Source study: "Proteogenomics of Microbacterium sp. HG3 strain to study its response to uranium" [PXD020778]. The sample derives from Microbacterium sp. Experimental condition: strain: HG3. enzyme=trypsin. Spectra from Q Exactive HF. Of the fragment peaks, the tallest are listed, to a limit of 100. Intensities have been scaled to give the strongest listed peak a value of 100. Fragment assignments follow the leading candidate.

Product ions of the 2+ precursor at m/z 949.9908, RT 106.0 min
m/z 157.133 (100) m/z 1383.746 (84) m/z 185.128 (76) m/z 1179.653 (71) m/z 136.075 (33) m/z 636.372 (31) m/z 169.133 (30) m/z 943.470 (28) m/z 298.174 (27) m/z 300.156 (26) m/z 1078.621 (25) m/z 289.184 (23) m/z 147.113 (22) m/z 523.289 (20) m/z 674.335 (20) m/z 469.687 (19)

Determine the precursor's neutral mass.
1897.967 Da = 2 × (m/z − 1.00728).

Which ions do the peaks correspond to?
136.08  Y immonium
147.11  y1
157.13  a2
185.13  b2
289.18  y3
300.16  b3
523.29  y5
636.37  y6
1078.62  y10
1179.65  y11
1383.75  y13

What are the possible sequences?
{"ALDSEGFTDTLLLAYAAK": "99%"}

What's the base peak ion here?
m/z 157.133 corresponds to a2, i.e. the first 2 residues (AL), charge 1+, minus CO.